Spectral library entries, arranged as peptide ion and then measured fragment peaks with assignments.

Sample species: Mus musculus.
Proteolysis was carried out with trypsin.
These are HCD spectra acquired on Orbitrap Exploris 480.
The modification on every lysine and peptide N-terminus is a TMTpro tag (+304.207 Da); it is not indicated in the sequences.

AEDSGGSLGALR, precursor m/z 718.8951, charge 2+
m/z 156.115 I 3
m/z 157.135 I 2
m/z 158.094 I 8 (y1-NH3+)
m/z 175.120 I 53 (y1+)
m/z 179.092 I 2
m/z 180.096 I 2
m/z 230.172 I 12
m/z 232.179 I 3
m/z 233.182 I 4
m/z 242.152 I 3 (internal LGA)
m/z 271.179 I 7 (y2-NH3+)
m/z 288.206 I 3 (y2+)
m/z 305.217 I 6 (whole tag)
m/z 342.217 I 4 (y3-NH3+)
m/z 348.259 I 6 (a1+)
m/z 359.244 I 3 (y3+)
m/z 376.254 I 8 (b1+)
m/z 399.239 I 5 (y4-NH3+)
m/z 411.206 I 3
m/z 416.266 I 4 (y4+)
m/z 454.722 I 3
m/z 502.259 I 3
m/z 505.300 I 3 (b2+)
m/z 529.351 I 5 (y5+)
m/z 565.326 I 4
m/z 616.383 I 3 (y6+)
m/z 620.327 I 19 (b3+)
m/z 674.391 I 3
m/z 707.360 I 3 (b4+)
m/z 709.888 I 4 (parent-H2O++)
m/z 730.428 I 5 (y8+)
m/z 764.384 I 3 (b5+)
m/z 799.452 I 2 (y9-H2O+)
m/z 817.459 I 84 (y9+)
m/z 821.405 I 6 (b6+)
m/z 890.424 I 6 (b7-H2O+)
m/z 908.438 I 12 (b7+)
m/z 932.487 I 15 (y10+)
m/z 1021.520 I 3 (b8+)
m/z 1061.531 I 10 (y11+)
m/z 1078.542 I 10 (b9+)
m/z 1121.584 I 2 (a10+)
m/z 1132.568 I 8
m/z 1149.582 I 11 (b10+)
m/z 1189.589 I 4
m/z 1204.607 I 4
m/z 1207.613 I 11
m/z 1220.624 I 3
m/z 1257.631 I 5
m/z 1258.621 I 10
m/z 1259.620 I 11
m/z 1262.632 I 12
m/z 1263.636 I 14
m/z 1264.637 I 19
m/z 1274.646 I 16
m/z 1275.642 I 43
m/z 1276.642 I 56
m/z 1279.653 I 45
m/z 1280.656 I 74
m/z 1281.659 I 100
m/z 1304.636 I 3
m/z 1306.647 I 3
m/z 1307.643 I 5
m/z 1308.650 I 6
Estimated probability: 99%

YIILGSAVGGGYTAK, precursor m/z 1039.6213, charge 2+
m/z 120.082 I 11
m/z 136.077 I 9 (Imm-Y)
m/z 138.056 I 8
m/z 159.093 I 4
m/z 173.151 I 4
m/z 175.121 I 22
m/z 230.172 I 41
m/z 232.179 I 7
m/z 233.183 I 11
m/z 270.184 I 4
m/z 272.174 I 8
m/z 305.217 I 34 (whole tag)
m/z 388.102 I 4
m/z 388.291 I 12
m/z 440.287 I 25 (a1+)
m/z 451.324 I 65 (y1+)
m/z 468.282 I 100 (b1+)
m/z 522.362 I 33 (y2+)
m/z 548.377 I 6
m/z 553.372 I 17 (a2+)
m/z 572.226 I 5
m/z 581.367 I 100 (b2+)
m/z 623.411 I 31 (y3+)
m/z 645.432 I 15
m/z 666.457 I 11 (a3+)
m/z 694.453 I 87 (b3+)
m/z 720.428 I 4
m/z 779.541 I 4 (a4+)
m/z 786.475 I 10 (y4+)
m/z 807.538 I 49 (b4+)
m/z 829.447 I 5
m/z 843.499 I 13 (y5+)
m/z 864.560 I 18 (b5+)
m/z 883.497 I 5 (y6-NH3+)
m/z 900.520 I 17 (y6+)
m/z 914.517 I 6
m/z 923.598 I 6 (a6+)
m/z 933.581 I 7 (b6-H2O+)
m/z 951.593 I 24 (b6+)
m/z 957.541 I 61 (y7+)
m/z 996.591 I 28
m/z 1002.176 I 4
m/z 1004.620 I 16 (b7-H2O+)
m/z 1021.633 I 4
m/z 1022.576 I 17
m/z 1022.635 I 26 (b7+)
m/z 1056.611 I 20 (y8+)
m/z 1109.666 I 6
m/z 1121.699 I 19 (b8+)
m/z 1127.649 I 13 (y9+)
m/z 1178.719 I 5 (b9+)
m/z 1208.731 I 4
m/z 1214.681 I 8 (y10+)
m/z 1271.703 I 36 (y11+)
m/z 1292.765 I 5 (b11+)
m/z 1384.789 I 19 (y12+)
m/z 1455.833 I 6 (b12+)
m/z 1497.875 I 11 (y13+)
m/z 1610.966 I 5 (y14+)
m/z 1611.958 I 6 (y14+ isotope)
m/z 1917.106 I 5
m/z 1918.100 I 10
m/z 1921.110 I 9
m/z 1922.112 I 12
Estimated probability: 99%

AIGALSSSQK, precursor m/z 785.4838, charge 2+
m/z 173.151 I 6
m/z 175.121 I 9
m/z 230.172 I 43
m/z 232.179 I 10
m/z 233.182 I 11
m/z 242.152 I 4 (internal IGA)
m/z 248.196 I 3
m/z 305.217 I 36 (whole tag)
m/z 348.259 I 28 (a1+)
m/z 376.254 I 100 (b1+)
m/z 388.291 I 15
m/z 449.237 I 5
m/z 451.324 I 45 (y1+)
m/z 461.345 I 15 (a2+)
m/z 489.340 I 55 (b2+)
m/z 546.362 I 32 (b3+)
m/z 562.356 I 6 (y2-NH3+)
m/z 579.383 I 24 (y2+)
m/z 589.404 I 15 (a4+)
m/z 617.399 I 64 (b4+)
m/z 666.416 I 30 (y3+)
m/z 702.487 I 7 (a5+)
m/z 730.484 I 49 (b5+)
m/z 753.449 I 35 (y4+)
m/z 776.476 I 6 (parent-H2O++)
m/z 799.505 I 6 (b6-H2O+)
m/z 817.518 I 23 (b6+)
m/z 822.468 I 3 (y5-H2O+)
m/z 840.482 I 55 (y5+)
m/z 852.459 I 6
m/z 886.539 I 9 (b7-H2O+)
m/z 904.550 I 13 (b7+)
m/z 926.502 I 5
m/z 953.567 I 28 (y6+)
m/z 963.584 I 5 (a8+)
m/z 973.569 I 7 (b8-H2O+)
m/z 991.583 I 12 (b8+)
m/z 1008.605 I 6
m/z 1024.605 I 13 (y7+)
m/z 1034.570 I 4
m/z 1081.626 I 58 (y8+)
m/z 1091.644 I 4 (a9+)
m/z 1101.628 I 6 (b9-H2O+)
m/z 1119.639 I 11 (b9+)
m/z 1137.650 I 8
m/z 1194.712 I 33 (y9+)
m/z 1265.752 I 12
m/z 1337.783 I 4
m/z 1338.783 I 5
m/z 1340.794 I 15
m/z 1345.781 I 4
m/z 1347.784 I 4
m/z 1391.805 I 4
m/z 1392.796 I 6
m/z 1394.814 I 6
m/z 1396.822 I 10
m/z 1397.828 I 10
m/z 1398.808 I 5
m/z 1407.829 I 21
m/z 1408.827 I 39
m/z 1409.823 I 54
m/z 1412.830 I 39
m/z 1413.834 I 50
m/z 1414.839 I 81
Estimated probability: 99%

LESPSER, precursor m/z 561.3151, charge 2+
m/z 120.082 I 4
m/z 136.077 I 7
m/z 155.083 I 5
m/z 157.098 I 7
m/z 157.109 I 4 (y1-H2O+)
m/z 158.094 I 14 (y1-NH3+)
m/z 169.135 I 19
m/z 175.120 I 100 (y1+)
m/z 185.094 I 5
m/z 197.130 I 8
m/z 230.172 I 8
m/z 248.196 I 5
m/z 269.127 I 7
m/z 284.163 I 5
m/z 287.137 I 5 (y2-NH3+)
m/z 296.126 I 5 (internal ESP-H2O)
m/z 304.164 I 6 (y2+)
m/z 305.217 I 16 (whole tag)
m/z 314.137 I 6 (internal ESP)
m/z 317.693 I 5
m/z 331.164 I 4
m/z 388.291 I 7
m/z 390.306 I 6 (a1+)
m/z 416.265 I 12
m/z 418.302 I 17 (b1+)
m/z 428.217 I 7
m/z 451.323 I 16
m/z 453.214 I 4
m/z 471.224 I 22 (y4-NH3+)
m/z 483.836 I 6
m/z 488.250 I 21 (y4+)
m/z 547.346 I 20 (b2+)
m/z 552.309 I 7 (parent-H2O++)
m/z 558.255 I 7 (y5-NH3+)
m/z 575.283 I 50 (y5+)
m/z 600.276 I 5
m/z 606.381 I 4 (a3+)
m/z 616.367 I 10 (b3-H2O+)
m/z 622.434 I 7
m/z 634.378 I 41 (b3+)
m/z 699.355 I 5
m/z 704.324 I 14 (y6+)
m/z 706.381 I 5
m/z 800.452 I 5 (b5-H2O+)
m/z 817.413 I 5
m/z 818.467 I 10 (b5+)
m/z 889.447 I 5
m/z 892.458 I 7
m/z 925.542 I 10
m/z 942.465 I 9
m/z 943.455 I 14
m/z 946.473 I 10
m/z 948.479 I 10
m/z 949.473 I 18
m/z 959.486 I 28
m/z 960.485 I 96
m/z 964.493 I 55
m/z 965.497 I 79
m/z 966.502 I 93
m/z 988.482 I 5
m/z 991.486 I 5
m/z 993.493 I 4
m/z 994.495 I 5
m/z 995.496 I 5
Estimated probability: 99%

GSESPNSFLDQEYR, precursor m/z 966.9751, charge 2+
m/z 120.082 I 5 (Imm-F)
m/z 136.077 I 14 (Imm-Y)
m/z 157.110 I 4 (y1-H2O+)
m/z 175.120 I 27 (y1+)
m/z 182.635 I 4
m/z 201.923 I 5
m/z 228.137 I 5
m/z 230.172 I 17
m/z 232.142 I 23
m/z 232.179 I 9
m/z 244.095 I 4 (internal DQ)
m/z 272.174 I 4
m/z 305.217 I 11 (whole tag)
m/z 321.159 I 6 (y2-NH3+)
m/z 338.185 I 34 (y2+)
m/z 362.239 I 9 (b1+)
m/z 402.249 I 9
m/z 451.325 I 11
m/z 461.172 I 7
m/z 473.287 I 16
m/z 518.446 I 5
m/z 521.064 I 4
m/z 550.320 I 5 (a3+)
m/z 560.320 I 20
m/z 578.262 I 8 (y4-NH3+)
m/z 578.317 I 10 (b3+)
m/z 595.288 I 97 (y4+)
m/z 637.352 I 6 (a4+)
m/z 647.337 I 6 (b4-H2O+)
m/z 665.349 I 37 (b4+)
m/z 674.320 I 9 (internal PNSFLD)
m/z 680.294 I 5
m/z 693.291 I 7 (y5-NH3+)
m/z 705.382 I 5
m/z 710.316 I 6 (y5+)
m/z 742.503 I 4
m/z 823.402 I 8 (y6+)
m/z 876.448 I 5 (b6+)
m/z 921.921 I 4
m/z 945.468 I 5 (b7-H2O+)
m/z 957.970 I 5 (parent-H2O++)
m/z 963.484 I 9 (b7+)
m/z 970.476 I 6 (y7+)
m/z 1057.506 I 6 (y8+)
m/z 1085.625 I 8
m/z 1092.538 I 5 (b8-H2O+)
m/z 1148.768 I 4
m/z 1268.600 I 34 (y10+)
m/z 1291.704 I 5
m/z 1338.667 I 10 (b10+)
m/z 1355.636 I 24 (y11+)
m/z 1571.714 I 8 (y13+)
m/z 1753.789 I 11
m/z 1754.791 I 14
m/z 1755.791 I 17
m/z 1759.811 I 6
m/z 1770.808 I 17
m/z 1770.949 I 5
m/z 1771.807 I 53
m/z 1772.806 I 100
m/z 1774.939 I 5
m/z 1776.958 I 6
m/z 1777.823 I 23
m/z 1800.809 I 6
Estimated probability: 99%

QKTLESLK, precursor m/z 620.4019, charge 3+
m/z 120.082 I 12
m/z 173.151 I 8
m/z 175.120 I 12
m/z 230.172 I 84
m/z 232.178 I 10
m/z 233.182 I 24
m/z 248.196 I 9
m/z 305.216 I 47 (whole tag)
m/z 376.254 I 10
m/z 388.290 I 20
m/z 405.281 I 10 (a1+)
m/z 406.265 I 13
m/z 433.277 I 31 (b1+)
m/z 433.294 I 8 (b2++)
m/z 451.324 I 82 (y1+)
m/z 475.324 I 9
m/z 483.818 I 11 (b3++)
m/z 519.352 I 15
m/z 522.359 I 9
m/z 533.349 I 8
m/z 540.860 I 8
m/z 564.409 I 18 (y2+)
m/z 590.835 I 9
m/z 604.884 I 17 (b5++)
m/z 648.398 I 10 (b6++)
m/z 651.442 I 44 (y3+)
m/z 762.468 I 9 (y4-H2O+)
m/z 777.996 I 15
m/z 780.487 I 22 (y4+)
m/z 815.516 I 17
m/z 849.038 I 22
m/z 850.033 I 41
m/z 851.537 I 38
m/z 852.039 I 82
m/z 852.541 I 100
m/z 894.571 I 11
m/z 994.620 I 14 (y6+)
m/z 1020.523 I 8
m/z 1052.626 I 11
m/z 1053.631 I 12
m/z 1078.711 I 30
m/z 1079.708 I 36 (b4+)
m/z 1080.694 I 16
m/z 1082.705 I 14
m/z 1083.708 I 17
m/z 1084.703 I 20
m/z 1140.663 I 10
m/z 1253.747 I 9
m/z 1472.887 I 10
m/z 1474.907 I 15
m/z 1518.908 I 9
m/z 1528.922 I 8
m/z 1530.925 I 8
m/z 1532.919 I 9
m/z 1534.937 I 22
m/z 1536.927 I 18
m/z 1537.910 I 14
m/z 1538.920 I 27
m/z 1540.906 I 13
m/z 1542.926 I 9
m/z 1543.929 I 10
m/z 1544.939 I 48
m/z 1546.948 I 50
m/z 1548.955 I 61
Estimated probability: 99%